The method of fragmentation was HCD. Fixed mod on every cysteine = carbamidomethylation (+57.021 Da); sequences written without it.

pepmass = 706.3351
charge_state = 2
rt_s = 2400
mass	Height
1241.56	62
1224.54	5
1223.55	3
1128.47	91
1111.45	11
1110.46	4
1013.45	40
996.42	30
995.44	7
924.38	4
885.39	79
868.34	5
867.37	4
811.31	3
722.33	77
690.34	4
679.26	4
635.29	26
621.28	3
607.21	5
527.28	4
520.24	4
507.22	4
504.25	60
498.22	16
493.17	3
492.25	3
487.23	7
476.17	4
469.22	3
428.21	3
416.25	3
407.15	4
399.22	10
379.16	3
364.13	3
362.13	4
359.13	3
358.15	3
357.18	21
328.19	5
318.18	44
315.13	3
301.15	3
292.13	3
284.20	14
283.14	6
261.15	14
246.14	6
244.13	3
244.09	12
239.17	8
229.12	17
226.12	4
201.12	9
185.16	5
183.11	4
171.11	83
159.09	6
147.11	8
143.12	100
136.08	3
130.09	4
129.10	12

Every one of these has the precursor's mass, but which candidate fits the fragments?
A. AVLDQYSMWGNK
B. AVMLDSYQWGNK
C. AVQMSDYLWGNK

A = AVLDQYSMWGNK. The counts of b and y ions that match are 17 for A, 7 for B and 7 for C.

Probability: 0.99
Assignments: 147.11 = y1 +K | 261.15 = y2 +N | 318.18 = y3 +G | 504.25 = y4 +W | 635.29 = y5 +M | 722.33 = y6 +S | 885.39 = y7 +Y | 1013.45 = y8 +Q | 507.22 = y8++ | 1128.47 = y9 +D | 1241.56 = y10 +L | 621.28 = y10++ | 171.11 = b2 +AV | 284.20 = b3 +L | 399.22 = b4 +D | 527.28 = b5 +Q | 690.34 = b6 +Y | 129.10 = y1-H2O | 130.09 = y1-NH3 | 244.13 = y2-NH3 | 301.15 = y3-NH3 | 487.23 = y4-NH3 | 867.37 = y7-H2O | 995.44 = y8-H2O | 996.42 = y8-NH3 | 498.22 = y8-H2O++ | 1110.46 = y9-H2O | 1111.45 = y9-NH3 | 1223.55 = y10-H2O | 1224.54 = y10-NH3 | 143.12 = a2 | 201.12 = int. LD-CO | 229.12 = int. LD | 244.09 = int. DQ | 292.13 = int. QY | 328.19 = int. VLD | 357.18 = int. LDQ | 358.15 = int. WGN | 379.16 = int. QYS | 407.15 = int. DQY | 520.24 = int. LDQY | 136.08 = imm Y | 159.09 = imm W